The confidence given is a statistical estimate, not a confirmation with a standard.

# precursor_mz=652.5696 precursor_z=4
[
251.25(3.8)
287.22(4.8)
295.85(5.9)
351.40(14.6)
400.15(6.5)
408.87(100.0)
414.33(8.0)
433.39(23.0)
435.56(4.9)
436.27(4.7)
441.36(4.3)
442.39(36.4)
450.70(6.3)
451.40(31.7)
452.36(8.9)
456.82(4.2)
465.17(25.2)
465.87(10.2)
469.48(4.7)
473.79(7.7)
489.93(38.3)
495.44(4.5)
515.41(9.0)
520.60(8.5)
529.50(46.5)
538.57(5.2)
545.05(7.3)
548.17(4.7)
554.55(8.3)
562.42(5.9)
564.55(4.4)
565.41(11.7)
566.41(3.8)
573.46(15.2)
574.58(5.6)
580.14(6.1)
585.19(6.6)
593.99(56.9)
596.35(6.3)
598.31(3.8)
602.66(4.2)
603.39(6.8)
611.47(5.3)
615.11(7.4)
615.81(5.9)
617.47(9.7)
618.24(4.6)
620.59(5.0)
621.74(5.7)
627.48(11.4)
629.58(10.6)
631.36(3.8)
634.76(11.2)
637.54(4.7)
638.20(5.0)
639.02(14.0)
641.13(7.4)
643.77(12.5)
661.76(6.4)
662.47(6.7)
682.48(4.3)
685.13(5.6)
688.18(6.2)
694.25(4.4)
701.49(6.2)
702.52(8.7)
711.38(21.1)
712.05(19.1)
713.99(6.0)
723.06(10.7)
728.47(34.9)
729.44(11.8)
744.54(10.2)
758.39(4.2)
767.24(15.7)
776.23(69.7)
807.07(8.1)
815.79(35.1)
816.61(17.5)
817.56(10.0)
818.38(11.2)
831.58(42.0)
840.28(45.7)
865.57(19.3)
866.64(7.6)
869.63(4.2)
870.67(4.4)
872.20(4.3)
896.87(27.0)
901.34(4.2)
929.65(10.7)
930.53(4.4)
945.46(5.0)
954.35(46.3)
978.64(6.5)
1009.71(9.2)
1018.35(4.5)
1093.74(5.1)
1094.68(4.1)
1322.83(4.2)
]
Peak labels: y3 = 436.27, y4 = 565.41, y5 = 728.47, y6 = 865.57, y6^2 = 433.39, y7 = 978.64, y7^2 = 489.93, y8 = 1093.74, y9^2 = 611.47, y10 = 1322.83, y12^2 = 776.23, y13^2 = 840.28, y14^2 = 896.87, y15^2 = 954.35, y17^3 = 723.06, b1 = 442.39, b2 = 573.46, b3 = 701.49, b3^2 = 351.40, b4^2 = 408.87, b5 = 929.65, b6^2 = 529.50, b7^2 = 593.99, b8^2 = 643.77, b11^2 = 815.79, b12^2 = 872.20, b13^3 = 627.48, y11-H2O^2 = 702.52, a1 = 414.33, y11^2 or y5-NH3 = 711.38, y4+i = 566.41, b2+i = 574.58, y5+i = 729.44, y6+i = 866.64, b5+i = 930.53, y8+i = 1094.68
Suggested sequence: (tmtpro)-HMQDLQEVTQDLHYENFR (99%)
PTMs: a TMTpro tag on the N-terminus | Molecular formula: C107[13C]7H172N30[15N]2O36S | Share of listed intensity explained: 60% | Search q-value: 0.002 | Protein: Septin-2 (SEPTIN2, Q15019) | Residues: 283-300 | Organism: Homo sapiens | Specificity: one end was not made by the enzyme | Stretches of unproven order: N16-R18

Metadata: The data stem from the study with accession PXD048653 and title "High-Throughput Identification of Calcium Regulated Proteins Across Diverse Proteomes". The sample was obtained from Homo sapiens. Sample details: strain: HEK293T; material: cell lysate, soluble fraction after heating; treatment: thermal gradient 42-62 °C (PISA). The enzyme used for digestion was trypsin. Precursors were fragmented using CID; instrument: Orbitrap Eclipse. Expect fragment mass errors of up to 0.5 m/z.